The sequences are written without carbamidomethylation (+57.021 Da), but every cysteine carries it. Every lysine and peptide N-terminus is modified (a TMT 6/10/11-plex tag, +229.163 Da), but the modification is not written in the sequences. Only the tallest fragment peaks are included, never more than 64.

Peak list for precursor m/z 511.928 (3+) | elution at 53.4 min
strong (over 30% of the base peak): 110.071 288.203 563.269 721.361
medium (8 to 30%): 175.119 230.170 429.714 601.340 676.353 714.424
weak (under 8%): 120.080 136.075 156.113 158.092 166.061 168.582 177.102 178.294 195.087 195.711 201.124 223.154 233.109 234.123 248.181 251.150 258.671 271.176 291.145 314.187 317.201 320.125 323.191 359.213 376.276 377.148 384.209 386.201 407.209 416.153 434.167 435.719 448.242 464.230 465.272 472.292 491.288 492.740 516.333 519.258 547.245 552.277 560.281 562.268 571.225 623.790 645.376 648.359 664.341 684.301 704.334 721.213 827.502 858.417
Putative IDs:
#1 SMDIHGGGFDLR (high, 99%)
Mods: only the fixed ones; Theoretical neutral mass: 1532.7609 Da; Explained intensity: 79%; Backbone bonds with an ion: 10 of 11; Neutral mass: 1532.762 Da; Order not fixed by the main ion series: F9-D10
Annotation:
* 110.071 = immonium H
* 120.080 = immonium F
* 158.092 = y1-17
* 175.119 = y1
* 195.087 = internal HG
* 223.154 = internal IH-28
* 230.170 = whole tag
* 251.150 = internal IH
* 271.176 = y2-17
* 288.203 = y2
* 317.201 = b1
* 320.125 = internal GFD
* 377.148 = internal GGFD
* 386.201 = y3-17
* 407.209 = b5(2+)
* 429.714 = y8(2+)
* 435.719 = b6(2+)
* 448.242 = b2
* 464.230 = b7(2+)
* 492.740 = b8(2+)
* 563.269 = b3
* 623.790 = b10(2+)
* 648.359 = a4
* 664.341 = y6
* 676.353 = b4
* 704.334 = y7-17
* 721.361 = y7
* 858.417 = y8

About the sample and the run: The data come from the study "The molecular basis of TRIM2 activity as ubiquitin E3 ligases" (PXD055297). The study's record names Homo sapiens and Mus musculus. Sample details: method: TMT isobaric labelling, high pH reversed-phase fractionation, nanoLC-MS/MS DDA; fraction: fraction 10. Digest: trypsin. Fragmentation | HCD.